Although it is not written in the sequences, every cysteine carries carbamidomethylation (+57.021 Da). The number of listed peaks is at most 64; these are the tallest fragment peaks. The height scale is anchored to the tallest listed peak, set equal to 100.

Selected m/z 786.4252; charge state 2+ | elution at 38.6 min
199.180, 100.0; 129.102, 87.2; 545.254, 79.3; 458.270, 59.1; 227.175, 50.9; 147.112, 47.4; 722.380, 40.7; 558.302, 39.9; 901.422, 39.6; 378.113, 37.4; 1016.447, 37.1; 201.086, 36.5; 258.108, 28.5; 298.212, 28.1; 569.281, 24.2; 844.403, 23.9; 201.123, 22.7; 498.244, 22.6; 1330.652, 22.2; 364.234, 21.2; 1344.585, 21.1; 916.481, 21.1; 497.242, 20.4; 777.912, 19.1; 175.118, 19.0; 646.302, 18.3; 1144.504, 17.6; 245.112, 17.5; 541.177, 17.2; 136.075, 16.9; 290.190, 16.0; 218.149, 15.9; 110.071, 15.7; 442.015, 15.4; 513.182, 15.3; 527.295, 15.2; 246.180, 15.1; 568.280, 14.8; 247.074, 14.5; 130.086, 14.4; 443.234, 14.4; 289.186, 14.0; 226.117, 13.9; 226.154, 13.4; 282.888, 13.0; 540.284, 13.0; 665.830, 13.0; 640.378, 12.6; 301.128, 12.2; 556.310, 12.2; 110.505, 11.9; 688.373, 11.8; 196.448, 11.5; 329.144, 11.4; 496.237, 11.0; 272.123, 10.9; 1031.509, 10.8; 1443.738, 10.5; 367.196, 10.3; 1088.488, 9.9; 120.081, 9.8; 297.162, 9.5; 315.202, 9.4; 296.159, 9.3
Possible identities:
* KLGELDLDEQQRK - high, 90%
Mods: none
Elemental formula: C66H114N20O24
Intensity explained: 20%
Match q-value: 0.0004
From protein: Dual specificity mitogen-activated protein kinase kinase 2 (MAP2K2, A0A671WQD6)
Taxon: Sparus aurata
Residues the ladder does not order: G3-L5, L7-D8, E9-R12
Marked peaks:
129.10 → y1-H2O
130.09 → y1-NH3
147.11 → y1
665.83 → y11++
688.37 → y5
722.38 → y12++
777.91 → precursor-NH3++
916.48 → y7
1031.51 → y8
1330.65 → y11
1443.74 → y12

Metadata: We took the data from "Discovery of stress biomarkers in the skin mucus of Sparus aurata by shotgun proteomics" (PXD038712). The sample was taken from Sparus aurata. Sample details: material: skin mucus; treatment: hypoxia. Protease used: trypsin. Acquired on Q Exactive.